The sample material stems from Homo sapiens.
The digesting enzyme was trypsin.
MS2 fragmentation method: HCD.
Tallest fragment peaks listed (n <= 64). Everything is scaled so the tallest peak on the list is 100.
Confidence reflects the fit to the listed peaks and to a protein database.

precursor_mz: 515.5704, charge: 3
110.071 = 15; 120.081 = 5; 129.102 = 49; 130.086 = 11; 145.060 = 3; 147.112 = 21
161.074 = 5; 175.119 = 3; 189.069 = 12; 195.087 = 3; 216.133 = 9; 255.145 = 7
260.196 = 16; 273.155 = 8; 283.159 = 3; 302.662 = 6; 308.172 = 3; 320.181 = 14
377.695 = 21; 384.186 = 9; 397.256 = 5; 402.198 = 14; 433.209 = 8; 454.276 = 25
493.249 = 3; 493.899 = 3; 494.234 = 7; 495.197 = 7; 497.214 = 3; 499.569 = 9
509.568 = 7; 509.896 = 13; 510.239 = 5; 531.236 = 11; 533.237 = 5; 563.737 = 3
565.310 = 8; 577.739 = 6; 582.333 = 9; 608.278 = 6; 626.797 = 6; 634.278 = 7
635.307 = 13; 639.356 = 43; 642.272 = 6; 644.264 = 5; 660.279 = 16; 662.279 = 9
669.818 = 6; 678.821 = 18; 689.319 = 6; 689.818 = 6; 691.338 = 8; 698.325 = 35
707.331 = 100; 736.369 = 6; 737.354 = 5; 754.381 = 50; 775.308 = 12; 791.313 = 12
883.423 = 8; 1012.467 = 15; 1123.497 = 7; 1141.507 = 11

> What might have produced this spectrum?
1. MGSKEEEN[Deamidated]GQGHLK | 99%

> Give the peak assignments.
110.071 -> imm. H; 129.102 -> y1-H2O+; 130.086 -> y1-NH3+; 145.060 -> int(GS); 147.112 -> y1+; 161.074 -> a2+; 189.069 -> b2+; 195.087 -> int(GH); 216.133 -> int(SK); 255.145 -> int(GSK-H2O); 260.196 -> y2+; 273.155 -> int(GSK); 283.159 -> y5-NH3++; 308.172 -> int(GHL); 320.181 -> y6++; 377.695 -> y7++; 397.256 -> y3+; 402.198 -> int(GSKE); 433.209 -> y8-H2O++; 454.276 -> y4+; 509.568 -> precursor-H2O+++; 509.896 -> precursor-NH3+++; 533.237 -> b5+; 565.310 -> y5-NH3+; 582.333 -> y5+; 626.797 -> y11-NH3++; 635.307 -> y11++; 639.356 -> y6+; 644.264 -> b6-H2O+; 662.279 -> b6+; 669.818 -> y12-H2O++; 678.821 -> y12++; 698.325 -> y13-H2O++; 707.331 -> y13++; 737.354 -> y7-NH3+; 754.381 -> y7+; 883.423 -> y8+; 1012.467 -> y9+; 1123.497 -> y10-H2O+; 1141.507 -> y10+